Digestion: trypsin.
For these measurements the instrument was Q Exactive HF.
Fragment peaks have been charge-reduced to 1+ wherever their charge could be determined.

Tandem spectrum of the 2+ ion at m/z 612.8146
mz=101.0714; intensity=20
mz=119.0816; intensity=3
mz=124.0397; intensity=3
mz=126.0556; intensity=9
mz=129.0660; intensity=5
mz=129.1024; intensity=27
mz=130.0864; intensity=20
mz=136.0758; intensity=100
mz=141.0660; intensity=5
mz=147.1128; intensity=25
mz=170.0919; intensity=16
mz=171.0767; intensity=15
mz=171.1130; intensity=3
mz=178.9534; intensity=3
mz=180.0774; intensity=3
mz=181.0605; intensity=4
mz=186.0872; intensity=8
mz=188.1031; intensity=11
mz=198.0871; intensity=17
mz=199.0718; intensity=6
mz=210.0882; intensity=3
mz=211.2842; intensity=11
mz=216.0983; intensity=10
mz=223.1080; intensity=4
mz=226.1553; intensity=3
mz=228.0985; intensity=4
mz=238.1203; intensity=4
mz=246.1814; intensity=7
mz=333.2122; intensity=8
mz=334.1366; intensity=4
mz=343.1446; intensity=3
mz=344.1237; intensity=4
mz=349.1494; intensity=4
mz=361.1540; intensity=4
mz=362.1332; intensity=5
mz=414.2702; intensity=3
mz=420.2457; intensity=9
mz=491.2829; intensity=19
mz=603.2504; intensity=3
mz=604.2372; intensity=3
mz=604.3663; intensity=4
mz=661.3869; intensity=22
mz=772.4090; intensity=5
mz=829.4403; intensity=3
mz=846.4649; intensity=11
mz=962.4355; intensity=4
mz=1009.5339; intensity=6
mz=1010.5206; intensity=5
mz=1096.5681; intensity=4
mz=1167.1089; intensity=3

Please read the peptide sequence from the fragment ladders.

The precursor ion at m/z 612.8146 carries charge 2+, so its neutral mass is 1223.615 Da.

y fragments, read from the C-terminus, starting with one water and one proton (19.018):
y1 147.1128: +128.0950 = K
y2 246.1814: +99.0686 = V
y3 333.2122: +87.0308 = S
y4 420.2457: +87.0335 = S
y5 491.2829: +71.0372 = A
y6 604.3663: +113.0834 = L/I
y7 661.3869: +57.0206 = G
y9 846.4649: +185.0780 = perhaps A + N, or G + Q (order unknown)
y10 1009.5339: +163.0690 = Y
y11 1096.5681: +87.0342 = S
Intact peptide (MH+) less the final y ion: 128.05 = Q

Sequence with mass gaps: QSY[gap 185.0780]GLASSVK. Read L as L or I.

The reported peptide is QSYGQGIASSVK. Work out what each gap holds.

GQ accounts for the 185.0780 gap (calc. 185.080).
Peptide mass: 1223.615 Da (calculated).

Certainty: 0.99
Peak identities: a1 at 101.0714; y1-H2O at 129.1024; y1-NH3 at 130.0864; immonium Y at 136.0758; y1 at 147.1128; GI internal at 171.1130; GQ internal at 186.0872; a2 at 188.1031; b2-H2O at 198.0871; b2-NH3 at 199.0718; b2 at 216.0983; y2 at 246.1814; y3 at 333.2122; YGQ internal at 349.1494; b3-H2O at 361.1540; b3-NH3 at 362.1332; y4 at 420.2457; y5 at 491.2829; b6-H2O at 603.2504; b6-NH3 at 604.2372; y6 at 604.3663; y7 at 661.3869; y9-NH3 at 829.4403; y9 at 846.4649; y10 at 1009.5339; y11 at 1096.5681